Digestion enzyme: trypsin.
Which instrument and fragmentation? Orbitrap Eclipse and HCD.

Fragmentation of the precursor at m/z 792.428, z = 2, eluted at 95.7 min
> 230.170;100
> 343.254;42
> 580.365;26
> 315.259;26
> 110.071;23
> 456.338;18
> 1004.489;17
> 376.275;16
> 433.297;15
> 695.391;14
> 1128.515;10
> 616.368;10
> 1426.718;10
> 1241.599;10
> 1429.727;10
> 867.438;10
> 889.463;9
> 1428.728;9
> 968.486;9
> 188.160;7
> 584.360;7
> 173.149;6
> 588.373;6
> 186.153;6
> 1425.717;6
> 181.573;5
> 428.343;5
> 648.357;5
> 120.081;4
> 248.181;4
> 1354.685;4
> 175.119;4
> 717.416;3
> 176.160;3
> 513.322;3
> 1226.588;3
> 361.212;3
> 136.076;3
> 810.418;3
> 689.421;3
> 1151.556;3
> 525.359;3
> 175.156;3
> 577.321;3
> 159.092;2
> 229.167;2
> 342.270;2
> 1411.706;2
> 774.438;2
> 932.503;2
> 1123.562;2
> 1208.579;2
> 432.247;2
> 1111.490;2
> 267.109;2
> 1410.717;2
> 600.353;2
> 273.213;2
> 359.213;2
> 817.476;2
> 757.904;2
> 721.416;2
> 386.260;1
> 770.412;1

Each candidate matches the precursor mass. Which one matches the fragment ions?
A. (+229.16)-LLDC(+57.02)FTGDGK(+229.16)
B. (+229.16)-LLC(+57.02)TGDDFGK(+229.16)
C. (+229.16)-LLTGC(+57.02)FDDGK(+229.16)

B, (+229.16)-LLC(+57.02)TGDDFGK(+229.16). b and y ion matches: 8 for A, 18 for B and 10 for C.

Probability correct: 99%
Peak assignments: intact tag (230.170), b_1 (343.254), y_3 (580.365), a_1 (315.259), b_2 (456.338), b_7 (1004.489), y_1 (376.275), y_2 (433.297), y_4 (695.391), y_8 (1128.515), b_3 (616.368), y_9 (1241.599), y_6 (867.438), b_6 (889.463), y_7 (968.486), a_3 (588.373), a_2 (428.343), F immonium (120.081), b_4 (717.416), y_5 (810.418), a_4 (689.421), b_8 (1151.556), b_5 (774.438), a_8 (1123.562), b_9 (1208.579), y_8-NH3 (1111.490)